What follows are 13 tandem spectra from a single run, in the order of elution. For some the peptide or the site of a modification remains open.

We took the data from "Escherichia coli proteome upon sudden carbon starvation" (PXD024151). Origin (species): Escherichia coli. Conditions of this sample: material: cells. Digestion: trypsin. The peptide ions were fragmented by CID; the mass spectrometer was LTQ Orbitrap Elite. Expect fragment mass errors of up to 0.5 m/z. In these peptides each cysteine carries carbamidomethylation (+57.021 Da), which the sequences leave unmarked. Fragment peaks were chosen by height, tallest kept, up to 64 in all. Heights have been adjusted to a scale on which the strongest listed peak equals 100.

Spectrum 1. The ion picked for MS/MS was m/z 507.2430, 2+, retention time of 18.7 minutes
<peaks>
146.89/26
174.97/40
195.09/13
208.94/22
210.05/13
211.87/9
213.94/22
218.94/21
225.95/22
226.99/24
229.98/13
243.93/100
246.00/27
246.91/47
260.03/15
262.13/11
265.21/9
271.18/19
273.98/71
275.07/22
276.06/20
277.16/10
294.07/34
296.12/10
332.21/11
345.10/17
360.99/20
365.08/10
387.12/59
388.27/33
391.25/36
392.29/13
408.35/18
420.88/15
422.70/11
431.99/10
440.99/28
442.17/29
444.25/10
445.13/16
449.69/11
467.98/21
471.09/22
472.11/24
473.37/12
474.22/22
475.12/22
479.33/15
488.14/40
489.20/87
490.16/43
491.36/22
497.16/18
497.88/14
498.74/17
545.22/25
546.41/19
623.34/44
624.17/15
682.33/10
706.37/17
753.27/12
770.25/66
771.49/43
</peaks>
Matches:
1. DQFNSM(ox)KK | very strong
Modified residues: oxidation on M6
Monoisotopic mass: 1012.4648 Da
Explained intensity: 22%
Residues the ladder does not order: D1-Q2, N4-K7
Matched peaks:
  146.89 y(1)
  225.95 b(2)-H2O
  226.99 b(2)-NH3
  243.93 b(2)
  391.25 b(3)
  392.29 b(3) 13C
  623.34 y(5)
  624.17 y(5) 13C
  770.25 y(6)

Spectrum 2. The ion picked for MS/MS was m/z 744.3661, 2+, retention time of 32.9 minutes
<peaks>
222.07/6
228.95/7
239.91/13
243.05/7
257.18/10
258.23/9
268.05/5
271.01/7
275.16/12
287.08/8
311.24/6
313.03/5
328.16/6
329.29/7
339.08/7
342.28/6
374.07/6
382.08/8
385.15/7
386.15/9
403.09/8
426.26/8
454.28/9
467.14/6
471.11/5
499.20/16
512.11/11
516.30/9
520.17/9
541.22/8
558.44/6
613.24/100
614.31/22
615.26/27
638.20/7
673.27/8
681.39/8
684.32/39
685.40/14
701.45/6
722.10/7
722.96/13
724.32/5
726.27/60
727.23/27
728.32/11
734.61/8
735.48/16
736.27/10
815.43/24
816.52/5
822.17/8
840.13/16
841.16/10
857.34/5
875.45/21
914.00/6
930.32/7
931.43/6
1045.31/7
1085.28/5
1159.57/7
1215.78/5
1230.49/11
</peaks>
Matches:
1. EKADNDMAPLQQK | very strong
Modified residues: none
Monoisotopic mass: 1486.7086 Da
Explained intensity: 49%
Residues the ladder does not order: E1-K2, D4-N5, Q12-K13
Matched peaks:
  257.18 y(2)-H2O
  275.16 y(2)
  311.24 b(3)-H2O
  329.29 b(3)
  385.15 y(3)-H2O
  386.15 y(3)-NH3
  403.09 y(3)
  426.26 b(4)-H2O
  499.20 y(4)-NH3
  516.30 y(4)
  541.22 b(5)-NH3
  558.44 b(5)
  613.24 y(5)
  614.31 y(5) 13C
  673.27 b(6)
  684.32 y(6)
  685.40 y(6) 13C
  735.48 precursor-H2O^2
  815.43 y(7)
  816.52 y(7) 13C
  857.34 b(8)-H2O
  875.45 b(8)
  930.32 y(8)
  1159.57 y(10)
  1230.49 y(11)

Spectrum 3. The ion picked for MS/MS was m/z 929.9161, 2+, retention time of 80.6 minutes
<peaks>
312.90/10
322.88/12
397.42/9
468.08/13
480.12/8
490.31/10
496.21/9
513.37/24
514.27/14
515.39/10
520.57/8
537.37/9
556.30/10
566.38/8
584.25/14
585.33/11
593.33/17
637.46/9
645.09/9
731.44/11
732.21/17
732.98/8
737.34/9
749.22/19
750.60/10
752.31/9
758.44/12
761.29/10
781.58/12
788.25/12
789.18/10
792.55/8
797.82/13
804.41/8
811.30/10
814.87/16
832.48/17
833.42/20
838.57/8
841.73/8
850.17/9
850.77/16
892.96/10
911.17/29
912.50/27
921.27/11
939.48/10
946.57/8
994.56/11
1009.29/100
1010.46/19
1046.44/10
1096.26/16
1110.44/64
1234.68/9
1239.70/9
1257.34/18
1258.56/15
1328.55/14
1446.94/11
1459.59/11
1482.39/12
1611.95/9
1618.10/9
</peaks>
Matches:
1. QLASMAFTPCGSQDM(ox)AK | very strong
Modified residues: oxidation on M15
Monoisotopic mass: 1857.8059 Da
Explained intensity: 43%
Residues the ladder does not order: Q1-S4, G11-Q13, D14-K17
Matched peaks:
  480.12 y(4)
  513.37 b(5)-H2O
  584.25 b(6)-H2O
  731.44 b(7)-H2O
  732.21 b(7)-NH3
  749.22 b(7)
  752.31 y(7)
  832.48 b(8)-H2O
  833.42 b(8)-NH3
  912.50 y(8)
  1009.29 y(9)
  1010.46 y(9) 13C
  1110.44 y(10)
  1257.34 y(11)
  1328.55 y(12)
  1459.59 y(13)

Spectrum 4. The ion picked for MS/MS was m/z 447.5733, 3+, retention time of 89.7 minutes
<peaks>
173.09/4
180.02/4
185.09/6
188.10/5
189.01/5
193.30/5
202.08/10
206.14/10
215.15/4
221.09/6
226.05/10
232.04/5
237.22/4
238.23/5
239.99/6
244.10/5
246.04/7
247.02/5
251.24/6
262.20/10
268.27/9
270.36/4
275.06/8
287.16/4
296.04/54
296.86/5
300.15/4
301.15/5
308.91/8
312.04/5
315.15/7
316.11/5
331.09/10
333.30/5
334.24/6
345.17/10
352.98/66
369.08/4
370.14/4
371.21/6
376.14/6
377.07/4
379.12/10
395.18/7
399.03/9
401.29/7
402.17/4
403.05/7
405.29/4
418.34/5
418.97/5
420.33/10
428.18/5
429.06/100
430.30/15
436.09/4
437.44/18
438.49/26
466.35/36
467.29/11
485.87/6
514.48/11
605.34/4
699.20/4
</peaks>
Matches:
1. GMNTEGVLPGPLR | moderate
Matched peaks:
  189.01 b(2)
  275.06 a(3)
  296.04 b(6)^2
  345.17 b(7)^2

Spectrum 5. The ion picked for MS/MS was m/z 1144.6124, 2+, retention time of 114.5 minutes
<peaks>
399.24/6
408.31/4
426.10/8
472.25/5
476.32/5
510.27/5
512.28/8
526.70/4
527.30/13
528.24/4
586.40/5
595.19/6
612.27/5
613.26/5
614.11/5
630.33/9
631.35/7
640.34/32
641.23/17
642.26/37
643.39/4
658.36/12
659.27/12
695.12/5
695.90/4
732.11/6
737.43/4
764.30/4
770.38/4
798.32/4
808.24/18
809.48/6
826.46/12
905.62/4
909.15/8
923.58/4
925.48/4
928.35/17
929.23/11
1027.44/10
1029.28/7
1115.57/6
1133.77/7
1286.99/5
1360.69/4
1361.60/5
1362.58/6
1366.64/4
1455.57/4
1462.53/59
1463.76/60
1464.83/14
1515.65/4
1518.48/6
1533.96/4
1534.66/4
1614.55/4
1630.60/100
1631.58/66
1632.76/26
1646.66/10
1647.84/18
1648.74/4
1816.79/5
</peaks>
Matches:
1. AGEITWPAPPIQVSAQPQAAQK | strong
Modified residues: none
Monoisotopic mass: 2287.1961 Da
Explained intensity: 62%
Residues the ladder does not order: A1-T5, P7-A8, P9-Q12, S14-A15, P17-K22
Matched peaks:
  399.24 y(4)-H2O
  472.25 b(5)
  527.30 y(5)-H2O
  630.33 a(6)
  640.34 b(6)-H2O
  641.23 b(6)-H2O 13C
  642.26 y(6)
  643.39 y(6) 13C
  658.36 b(6)
  737.43 b(7)-H2O
  770.38 y(7)
  798.32 a(8)
  808.24 b(8)-H2O
  826.46 b(8)
  909.15 y(17)^2
  928.35 y(9)
  929.23 y(9) 13C
  1027.44 y(10)
  1115.57 b(11)-H2O
  1360.69 b(13)
  1462.53 y(14)
  1515.65 y(15)-H2O
  1630.60 y(16)
  1631.58 y(16) 13C
  1646.66 b(16)
  1816.79 y(17)

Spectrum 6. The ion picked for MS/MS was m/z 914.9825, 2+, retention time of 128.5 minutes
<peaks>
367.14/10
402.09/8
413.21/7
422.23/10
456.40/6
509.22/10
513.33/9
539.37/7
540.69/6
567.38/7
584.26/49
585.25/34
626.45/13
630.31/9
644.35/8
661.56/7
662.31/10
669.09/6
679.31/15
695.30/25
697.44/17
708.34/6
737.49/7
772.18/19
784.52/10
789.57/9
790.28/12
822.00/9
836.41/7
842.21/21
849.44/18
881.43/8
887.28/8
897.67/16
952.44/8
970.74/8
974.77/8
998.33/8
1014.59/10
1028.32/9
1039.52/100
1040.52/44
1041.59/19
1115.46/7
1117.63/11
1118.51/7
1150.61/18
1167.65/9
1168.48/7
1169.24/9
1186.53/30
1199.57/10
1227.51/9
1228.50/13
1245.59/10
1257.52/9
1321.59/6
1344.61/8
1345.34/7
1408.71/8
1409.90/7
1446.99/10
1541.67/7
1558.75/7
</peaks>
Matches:
1. SETASWQPSASIPNLLK | strong
Modified residues: none
Monoisotopic mass: 1827.9367 Da
Explained intensity: 42%
Residues the ladder does not order: S1-W6, S9-A10, P13-K17
Matched peaks:
  567.38 y(5)-NH3
  584.26 y(5)
  644.35 b(6)-H2O
  662.31 b(6)
  697.44 y(6)
  784.52 y(7)
  790.28 b(7)
  887.28 b(8)
  1028.32 b(10)-NH3
  1039.52 y(10)
  1040.52 y(10) 13C
  1115.46 b(11)-NH3
  1150.61 y(11)-NH3
  1167.65 y(11)
  1168.48 y(11) 13C
  1227.51 b(12)-H2O
  1228.50 b(12)-NH3
  1245.59 b(12)
  1541.67 a(15)

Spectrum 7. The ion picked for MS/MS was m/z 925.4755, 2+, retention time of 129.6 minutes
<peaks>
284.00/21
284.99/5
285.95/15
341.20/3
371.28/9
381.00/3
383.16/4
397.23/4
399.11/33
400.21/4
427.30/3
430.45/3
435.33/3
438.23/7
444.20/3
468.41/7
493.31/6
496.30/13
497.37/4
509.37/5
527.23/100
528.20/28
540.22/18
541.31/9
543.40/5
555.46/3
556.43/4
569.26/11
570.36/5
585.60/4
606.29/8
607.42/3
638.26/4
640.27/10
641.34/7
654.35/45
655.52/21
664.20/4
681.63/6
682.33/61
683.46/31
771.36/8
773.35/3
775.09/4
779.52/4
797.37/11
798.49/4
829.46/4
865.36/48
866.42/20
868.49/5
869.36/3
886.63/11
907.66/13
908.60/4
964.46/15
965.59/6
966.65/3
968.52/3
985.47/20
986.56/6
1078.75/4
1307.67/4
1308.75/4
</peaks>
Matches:
1. MAQLVTELVPTM(ox)DMVR | weak
2. MAQLVTELVPTMDM(ox)VR | very weak
Matched peaks (best match):
  427.30 b(4)-NH3
  444.20 b(4)
  543.40 b(5)
  654.35 y(11)^2
  773.35 b(7)
  865.36 y(7)
  866.42 y(7) 13C
  868.49 b(8)-H2O
  886.63 b(8)
  964.46 y(8)
  965.59 y(8) 13C
  968.52 b(9)-NH3
  985.47 b(9)
  986.56 b(9) 13C
  1307.67 y(11)

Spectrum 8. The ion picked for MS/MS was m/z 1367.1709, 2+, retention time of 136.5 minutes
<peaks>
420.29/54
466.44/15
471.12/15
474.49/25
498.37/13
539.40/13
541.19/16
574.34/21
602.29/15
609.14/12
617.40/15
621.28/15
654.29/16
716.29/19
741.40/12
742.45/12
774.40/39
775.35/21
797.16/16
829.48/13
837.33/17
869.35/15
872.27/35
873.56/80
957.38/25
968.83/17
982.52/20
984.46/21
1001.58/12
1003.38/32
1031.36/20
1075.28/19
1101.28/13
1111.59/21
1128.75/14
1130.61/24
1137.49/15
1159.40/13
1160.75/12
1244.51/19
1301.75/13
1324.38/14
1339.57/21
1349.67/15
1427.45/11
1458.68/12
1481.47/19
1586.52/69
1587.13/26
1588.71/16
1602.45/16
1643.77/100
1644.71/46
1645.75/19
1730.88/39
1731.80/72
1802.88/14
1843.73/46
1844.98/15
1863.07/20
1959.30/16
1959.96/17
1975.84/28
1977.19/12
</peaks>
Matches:
1. ATGMNVNAMLSGPMGGDQQVGALISEGK | strong
Modified residues: none
Monoisotopic mass: 2732.2932 Da
Explained intensity: 47%
Residues the ladder does not order: A1-V6, N7-M9, P13-G15, G16-Q18, G21-I24, S25-K28
Matched peaks:
  420.29 y(4)
  574.34 b(6)
  741.40 b(8)-H2O
  774.40 y(8)
  775.35 y(8) 13C
  872.27 b(9)-H2O
  873.56 y(9)
  984.46 y(10)-NH3
  1001.58 y(10)
  1003.38 b(10)
  1111.59 y(11)-H2O
  1244.51 b(13) or y(12)
  1301.75 y(13)
  1586.52 y(16)
  1643.77 y(17)
  1644.71 y(17) 13C
  1730.88 y(18)
  1843.73 y(19)
  1959.96 b(20)

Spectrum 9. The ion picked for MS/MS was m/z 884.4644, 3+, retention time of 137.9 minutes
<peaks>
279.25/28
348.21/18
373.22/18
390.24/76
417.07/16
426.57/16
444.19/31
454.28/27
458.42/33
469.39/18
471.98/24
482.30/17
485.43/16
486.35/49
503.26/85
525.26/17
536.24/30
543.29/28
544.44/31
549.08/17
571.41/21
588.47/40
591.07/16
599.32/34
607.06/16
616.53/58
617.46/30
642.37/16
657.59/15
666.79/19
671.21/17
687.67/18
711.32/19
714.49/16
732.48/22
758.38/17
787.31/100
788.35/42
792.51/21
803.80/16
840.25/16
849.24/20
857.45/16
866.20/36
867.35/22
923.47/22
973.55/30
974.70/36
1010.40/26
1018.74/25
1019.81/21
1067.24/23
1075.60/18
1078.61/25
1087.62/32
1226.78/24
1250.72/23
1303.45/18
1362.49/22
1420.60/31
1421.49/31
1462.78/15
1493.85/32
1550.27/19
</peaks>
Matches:
1. FGGQILDTVDIENYISVPKTEGQK | strong
Modified residues: none
Monoisotopic mass: 2650.3490 Da
Explained intensity: 34%
Residues the ladder does not order: F1-Q4, D7-D10, I11-I15, S16-V17, P18-K24
Matched peaks:
  373.22 b(4)-NH3
  390.24 b(4)
  444.19 y(4)-NH3 or y(8)^2
  503.26 b(5)
  536.24 y(14)^3
  599.32 b(6)-NH3
  616.53 b(6)
  617.46 b(6) 13C
  787.31 y(7)
  788.35 y(7) 13C
  803.80 y(14)^2
  840.25 b(15)^2
  973.55 y(9)
  1018.74 y(18)^2

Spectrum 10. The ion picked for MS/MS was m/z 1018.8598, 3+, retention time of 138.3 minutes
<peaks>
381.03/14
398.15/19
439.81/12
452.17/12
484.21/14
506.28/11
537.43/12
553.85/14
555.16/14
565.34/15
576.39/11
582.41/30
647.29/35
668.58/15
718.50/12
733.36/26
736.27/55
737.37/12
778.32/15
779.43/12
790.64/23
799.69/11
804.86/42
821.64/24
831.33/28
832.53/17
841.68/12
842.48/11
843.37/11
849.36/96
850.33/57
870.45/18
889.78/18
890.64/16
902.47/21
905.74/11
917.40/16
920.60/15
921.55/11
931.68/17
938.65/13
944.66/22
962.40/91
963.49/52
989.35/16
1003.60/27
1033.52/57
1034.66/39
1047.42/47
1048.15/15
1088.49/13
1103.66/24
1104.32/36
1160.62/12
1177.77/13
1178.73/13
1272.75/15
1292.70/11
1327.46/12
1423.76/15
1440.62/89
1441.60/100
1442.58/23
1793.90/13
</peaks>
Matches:
1. AYSDLDAIIAPDANALPAAAQAAENLKNDK | strong
Modified residues: none
Monoisotopic mass: 3053.5306 Da
Explained intensity: 54%
Residues the ladder does not order: A1-A7, P11-A13, N14-L16, P17-A18, A19-K30
Matched peaks:
  647.29 b(6)-H2O
  736.27 b(7)
  737.37 b(7) 13C
  831.33 b(8)-H2O
  832.53 b(8)-H2O 13C
  843.37 y(7)-NH3
  849.36 b(8)
  850.33 b(8) 13C
  870.45 y(17)^2
  962.40 b(9)
  963.49 b(9) 13C
  1033.52 b(10)
  1034.66 b(10) 13C
  1047.42 y(21)^2
  1103.66 y(22)^2
  1160.62 y(23)^2
  1272.75 y(12)
  1423.76 y(14)-NH3
  1440.62 y(14)
  1441.60 y(14) 13C

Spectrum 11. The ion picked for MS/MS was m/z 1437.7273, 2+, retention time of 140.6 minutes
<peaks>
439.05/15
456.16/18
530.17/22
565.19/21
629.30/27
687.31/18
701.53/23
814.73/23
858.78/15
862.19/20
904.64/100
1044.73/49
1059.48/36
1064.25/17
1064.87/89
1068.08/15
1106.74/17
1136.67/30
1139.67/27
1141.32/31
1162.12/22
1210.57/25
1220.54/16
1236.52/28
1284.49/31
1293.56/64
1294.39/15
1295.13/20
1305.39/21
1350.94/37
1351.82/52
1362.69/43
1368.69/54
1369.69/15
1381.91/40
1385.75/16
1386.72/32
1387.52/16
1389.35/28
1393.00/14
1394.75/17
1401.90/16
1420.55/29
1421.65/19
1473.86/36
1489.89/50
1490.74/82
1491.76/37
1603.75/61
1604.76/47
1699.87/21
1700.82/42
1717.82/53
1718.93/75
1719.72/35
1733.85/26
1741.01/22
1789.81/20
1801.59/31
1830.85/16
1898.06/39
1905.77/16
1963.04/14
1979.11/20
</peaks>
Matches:
1. QAELPASAEFINNPVGTACGFAVQLNR | strong
Modified residues: only the fixed ones
Monoisotopic mass: 2873.4130 Da
Explained intensity: 33%
Residues the ladder does not order: Q1-F10, T17-A18, G20-A22, V23-R27
Matched peaks:
  629.30 y(5)
  904.64 y(8)
  1044.73 b(10)
  1064.87 y(9)
  1139.67 b(11)-H2O
  1236.52 y(11)
  1293.56 y(12)
  1294.39 y(12) 13C
  1385.75 b(13)
  1393.00 y(13)
  1489.89 y(14)
  1603.75 y(15)
  1604.76 y(15) 13C
  1699.87 y(16)-H2O
  1717.82 y(16)
  1830.85 y(17)

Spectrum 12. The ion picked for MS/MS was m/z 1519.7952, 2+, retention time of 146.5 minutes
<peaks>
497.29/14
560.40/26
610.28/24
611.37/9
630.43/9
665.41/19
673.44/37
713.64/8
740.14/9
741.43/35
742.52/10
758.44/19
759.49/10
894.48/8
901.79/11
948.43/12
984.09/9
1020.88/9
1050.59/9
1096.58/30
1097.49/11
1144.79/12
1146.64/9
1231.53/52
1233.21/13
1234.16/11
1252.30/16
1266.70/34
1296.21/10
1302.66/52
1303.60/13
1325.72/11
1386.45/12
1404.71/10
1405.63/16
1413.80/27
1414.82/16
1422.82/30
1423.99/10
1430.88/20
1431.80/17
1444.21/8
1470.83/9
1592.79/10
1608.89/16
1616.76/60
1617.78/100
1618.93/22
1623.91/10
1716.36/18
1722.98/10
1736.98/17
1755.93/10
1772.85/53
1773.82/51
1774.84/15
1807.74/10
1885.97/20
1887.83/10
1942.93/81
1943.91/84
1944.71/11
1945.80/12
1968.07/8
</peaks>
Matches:
1. LQDGNVMPQLGLGVWQASNEEVITAIQK | strong
Modified residues: none
Monoisotopic mass: 3037.5543 Da
Explained intensity: 68%
Residues the ladder does not order: L1-M7, P8-L10, G13-V14, N19-E20, E21-V22, T24-K28
Matched peaks:
  560.40 y(5)
  610.28 b(6)-NH3
  611.37 b(6)-NH3 13C
  673.44 y(6)
  741.43 b(7)-NH3
  742.52 b(7)-NH3 13C
  758.44 b(7)
  759.49 b(7) 13C
  901.79 y(8)
  1096.58 b(10)
  1097.49 b(10) 13C
  1144.79 y(10)
  1231.53 y(11)
  1266.70 b(12)
  1302.66 y(12)
  1303.60 y(12) 13C
  1404.71 b(14)-H2O
  1405.63 b(14)-NH3
  1413.80 y(13)-NH3
  1414.82 y(13)-NH3 13C
  1422.82 b(14)
  1423.99 b(14) 13C
  1430.88 y(13)
  1431.80 y(13) 13C
  1608.89 b(15)
  1616.76 y(14)
  1736.98 b(16)
  1755.93 y(16)-NH3
  1772.85 y(16)
  1773.82 y(16) 13C
  1885.97 y(17)
  1942.93 y(18)
  1943.91 y(18) 13C

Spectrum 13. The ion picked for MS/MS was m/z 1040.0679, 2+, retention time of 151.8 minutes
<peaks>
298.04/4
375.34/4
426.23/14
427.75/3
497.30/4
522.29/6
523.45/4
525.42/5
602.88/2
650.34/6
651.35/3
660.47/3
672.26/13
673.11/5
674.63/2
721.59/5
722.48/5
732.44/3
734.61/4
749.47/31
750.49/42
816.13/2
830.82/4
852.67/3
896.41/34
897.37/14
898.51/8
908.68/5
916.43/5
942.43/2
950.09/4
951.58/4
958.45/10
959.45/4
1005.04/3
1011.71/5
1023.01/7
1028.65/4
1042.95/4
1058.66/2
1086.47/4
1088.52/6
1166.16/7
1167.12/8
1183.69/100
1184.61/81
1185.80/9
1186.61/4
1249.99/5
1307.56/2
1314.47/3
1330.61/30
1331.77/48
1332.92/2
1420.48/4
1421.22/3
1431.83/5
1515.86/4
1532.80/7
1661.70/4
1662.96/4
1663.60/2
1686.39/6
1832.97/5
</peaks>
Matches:
1. (pyro)-QIPAEQVFPGAQGLLEGLTK | very strong
Modified residues: cyclisation to pyroglutamate on the N-terminus
Monoisotopic mass: 2078.1048 Da
Explained intensity: 55%
Residues the ladder does not order: Q1-E5, P9-A11, Q12-L14, G17-K20
Matched peaks:
  375.34 b(4)-H2O
  522.29 b(5)
  650.34 b(6)
  651.35 b(6) 13C
  660.47 y(6)
  721.59 a(7)
  732.44 b(7)-NH3
  749.47 b(7)
  896.41 b(8)
  897.37 b(8) 13C
  958.45 y(9)
  959.45 y(9) 13C
  1011.71 y(10)-H2O
  1183.69 y(12)
  1184.61 y(12) 13C
  1330.61 y(13)
  1515.86 b(15)-NH3
  1532.80 b(15)
  1661.70 b(16)